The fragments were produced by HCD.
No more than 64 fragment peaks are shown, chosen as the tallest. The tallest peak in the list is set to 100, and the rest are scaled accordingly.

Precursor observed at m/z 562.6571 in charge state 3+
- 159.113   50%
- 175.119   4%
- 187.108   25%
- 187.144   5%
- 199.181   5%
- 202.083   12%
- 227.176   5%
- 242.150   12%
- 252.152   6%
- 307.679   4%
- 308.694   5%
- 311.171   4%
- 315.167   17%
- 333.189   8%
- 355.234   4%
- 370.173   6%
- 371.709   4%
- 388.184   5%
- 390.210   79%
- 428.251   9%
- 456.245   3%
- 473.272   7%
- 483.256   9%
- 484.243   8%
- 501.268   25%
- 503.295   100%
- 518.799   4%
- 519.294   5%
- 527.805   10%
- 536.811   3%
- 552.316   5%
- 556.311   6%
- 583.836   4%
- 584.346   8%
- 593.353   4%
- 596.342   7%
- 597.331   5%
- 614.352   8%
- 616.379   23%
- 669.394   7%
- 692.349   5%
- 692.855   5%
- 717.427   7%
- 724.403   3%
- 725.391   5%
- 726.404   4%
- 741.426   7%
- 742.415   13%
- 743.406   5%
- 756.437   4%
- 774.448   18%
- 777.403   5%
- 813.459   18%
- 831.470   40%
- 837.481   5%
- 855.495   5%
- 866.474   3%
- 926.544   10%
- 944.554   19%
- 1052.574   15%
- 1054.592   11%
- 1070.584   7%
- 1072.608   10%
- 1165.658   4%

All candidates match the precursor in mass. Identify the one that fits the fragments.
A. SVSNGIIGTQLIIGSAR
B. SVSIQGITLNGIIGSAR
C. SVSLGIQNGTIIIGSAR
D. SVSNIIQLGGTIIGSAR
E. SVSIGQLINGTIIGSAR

SVSNIIQLGGTIIGSAR, labeled D.

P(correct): 0.99
Identified fragments:
  159.113 a(2)
  175.119 y(1)
  187.108 b(2)
  199.181 internal-II-CO
  202.083 internal-SN
  227.176 internal-II
  242.150 internal-IQ
  252.152 y(5) 2+
  308.694 y(6) 2+
  315.167 internal-SNI
  333.189 y(3)
  355.234 internal-IIQ
  370.173 b(4)-H2O
  388.184 b(4)
  390.210 y(4)
  428.251 internal-SNII
  473.272 a(5)
  483.256 b(5)-H2O
  484.243 b(5)-NH3
  501.268 b(5)
  503.295 y(5)
  527.805 y(11)-H2O 2+
  536.811 y(11) 2+
  584.346 y(12)-H2O 2+
  593.353 y(12) 2+
  596.342 b(6)-H2O
  597.331 b(6)-NH3
  614.352 b(6)
  616.379 y(6)
  717.427 y(7)
  724.403 b(7)-H2O
  725.391 b(7)-NH3
  741.426 y(15)-H2O 2+
  742.415 b(7)
  756.437 y(8)-H2O
  774.448 y(8)
  813.459 y(9)-H2O
  831.470 y(9)
  837.481 b(8)-H2O
  855.495 b(8)
  926.544 y(10)-H2O
  944.554 y(10)
  1052.574 b(11)-H2O
  1070.584 b(11)
  1072.608 y(11)
  1165.658 b(12)-H2O